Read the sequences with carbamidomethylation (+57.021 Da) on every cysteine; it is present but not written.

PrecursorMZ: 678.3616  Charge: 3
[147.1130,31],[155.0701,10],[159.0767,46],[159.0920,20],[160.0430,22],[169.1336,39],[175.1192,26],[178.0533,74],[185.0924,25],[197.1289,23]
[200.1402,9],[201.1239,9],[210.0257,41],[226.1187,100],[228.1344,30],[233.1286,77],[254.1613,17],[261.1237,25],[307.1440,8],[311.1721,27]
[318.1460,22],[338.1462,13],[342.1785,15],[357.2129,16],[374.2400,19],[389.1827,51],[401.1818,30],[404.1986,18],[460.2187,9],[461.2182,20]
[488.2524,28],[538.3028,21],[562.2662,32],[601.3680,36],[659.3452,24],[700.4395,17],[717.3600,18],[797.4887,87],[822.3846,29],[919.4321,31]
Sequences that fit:
1. TGAPQYVPYGTTPVNLNIK | 0.90
Modified residues: none | Calculated mass: 2032.0629 Da | Residues the ladder does not order: T1-G2, A3-V7, P8-T12, N15-L16, N17-I18
Marked peaks: 147.1130 = y(1), 159.0767 = b(2), 226.1187 = GAP internal, 311.1721 = PVN internal, 318.1460 = PYG internal, 342.1785 = NLN internal, 357.2129 = y(3)-NH3, 374.2400 = y(3), 389.1827 = PQY internal, 460.2187 = APQY internal, 488.2524 = PQYV internal, 538.3028 = PVNLN internal, 601.3680 = y(5), 700.4395 = y(6), 717.3600 = b(7), 797.4887 = y(7)

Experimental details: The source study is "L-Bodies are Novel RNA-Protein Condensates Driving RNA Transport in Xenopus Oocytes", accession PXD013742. Sample origin: Xenopus laevis. For digestion, trypsin was used. Instrument used: Q Exactive.